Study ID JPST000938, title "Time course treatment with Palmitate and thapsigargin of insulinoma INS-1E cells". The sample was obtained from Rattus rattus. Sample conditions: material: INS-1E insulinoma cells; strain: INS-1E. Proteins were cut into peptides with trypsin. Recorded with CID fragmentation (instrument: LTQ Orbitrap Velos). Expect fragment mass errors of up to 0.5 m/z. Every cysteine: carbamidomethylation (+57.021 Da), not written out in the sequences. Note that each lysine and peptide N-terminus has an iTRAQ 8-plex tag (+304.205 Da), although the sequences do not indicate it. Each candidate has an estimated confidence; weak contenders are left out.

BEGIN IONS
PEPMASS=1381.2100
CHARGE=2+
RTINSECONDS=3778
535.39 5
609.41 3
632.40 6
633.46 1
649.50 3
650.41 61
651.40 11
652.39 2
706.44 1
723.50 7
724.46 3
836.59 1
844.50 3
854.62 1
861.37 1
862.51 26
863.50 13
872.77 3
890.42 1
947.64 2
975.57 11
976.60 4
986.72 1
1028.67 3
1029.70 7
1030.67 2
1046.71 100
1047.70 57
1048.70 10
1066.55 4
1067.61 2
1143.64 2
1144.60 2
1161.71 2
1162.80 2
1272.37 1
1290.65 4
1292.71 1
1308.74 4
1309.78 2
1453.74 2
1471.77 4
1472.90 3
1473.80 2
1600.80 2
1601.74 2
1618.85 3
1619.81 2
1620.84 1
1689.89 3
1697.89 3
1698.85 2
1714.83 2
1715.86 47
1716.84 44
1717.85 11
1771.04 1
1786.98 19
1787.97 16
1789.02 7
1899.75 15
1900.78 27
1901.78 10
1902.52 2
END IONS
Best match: TEDPDLPAFYFDPLINPISHR
Match confidence: 0.99
Modifications: only the fixed ones; Molecular formula: C121[13C]7H189N30[15N]O37; Calculated mass: 2760.4066 Da; Mass error: -0.4 ppm; Matched intensity: 80%; Backbone bonds with an ion: 13 of 20; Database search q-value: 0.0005; Precursor neutral mass: 2760.405 Da
Fragment ions: 535.39: b(2), 609.41: y(5), 632.40: b(3)-H2O, 633.46: b(3)-H2O 13C, 650.41: b(3), 651.40: b(3) 13C, 723.50: y(6), 724.46: y(6) 13C, 836.59: y(7), 844.50: b(5)-H2O, 862.51: b(5), 863.50: b(5) 13C, 975.57: b(6), 976.60: b(6) 13C, 1028.67: y(9)-H2O, 1029.70: y(9)-NH3, 1030.67: y(9)-NH3 13C, 1046.71: y(9), 1047.70: y(9) 13C, 1161.71: y(10), 1162.80: y(10) 13C, 1290.65: b(9), 1308.74: y(11), 1309.78: y(11) 13C, 1471.77: y(12), 1472.90: y(12) 13C, 1600.80: b(11), 1601.74: b(11) 13C, 1618.85: y(13), 1619.81: y(13) 13C, 1689.89: y(14), 1697.89: b(12)-H2O, 1715.86: b(12), 1716.84: b(12) 13C, 1786.98: y(15), 1787.97: y(15) 13C